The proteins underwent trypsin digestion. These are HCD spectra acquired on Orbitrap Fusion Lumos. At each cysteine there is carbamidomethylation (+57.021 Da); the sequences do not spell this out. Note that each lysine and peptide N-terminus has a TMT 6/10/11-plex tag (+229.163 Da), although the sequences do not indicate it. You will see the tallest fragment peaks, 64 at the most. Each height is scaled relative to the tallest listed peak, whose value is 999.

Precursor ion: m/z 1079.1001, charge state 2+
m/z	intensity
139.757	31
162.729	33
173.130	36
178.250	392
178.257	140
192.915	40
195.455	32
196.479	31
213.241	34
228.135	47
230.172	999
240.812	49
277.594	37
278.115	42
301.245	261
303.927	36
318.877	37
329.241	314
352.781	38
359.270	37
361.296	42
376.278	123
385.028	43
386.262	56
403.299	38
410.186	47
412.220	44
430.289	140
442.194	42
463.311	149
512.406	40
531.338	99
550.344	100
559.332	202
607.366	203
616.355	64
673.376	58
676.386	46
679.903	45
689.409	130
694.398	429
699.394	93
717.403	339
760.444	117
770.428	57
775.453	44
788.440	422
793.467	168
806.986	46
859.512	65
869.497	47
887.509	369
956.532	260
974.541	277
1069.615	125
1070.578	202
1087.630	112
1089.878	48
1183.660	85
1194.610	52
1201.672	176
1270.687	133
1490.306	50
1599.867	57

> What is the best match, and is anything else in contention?
VTEGTAVSINYVSGSSK, 0.99

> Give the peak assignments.
230.172 tag ion; 694.398 y5; 788.440 b6; 887.509 b7; 717.403 b5; 329.241 b1; 974.541 b8; 301.245 a1; 956.532 y7; 607.366 y4; 559.332 b3; 1070.578 y8; 1201.672 b10; 793.467 y6; 463.311 y2; 430.289 b2; 1270.687 y10; 689.409 a5; 1069.615 b9-H2O; 376.278 y1; 760.444 a6; 1087.630 b9; 550.344 y3; 531.338 a3; 699.394 b5-H2O; 1183.660 y9; 859.512 a7; 616.355 b4; 770.428 b6-H2O; 228.135 internal IN; 869.497 b7-H2O; 676.386 y5-H2O; 775.453 y6-H2O; 278.115 internal NY

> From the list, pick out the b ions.
b1, b2, b3, b4, b5, b6, b7, b8, b9 and b10.

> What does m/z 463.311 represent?
Identity of m/z 463.311: y2 - the last 2 residues (SK), charge 1+.

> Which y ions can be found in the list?
y1, y2, y3, y4, y5, y6, y7, y8, y9 and y10.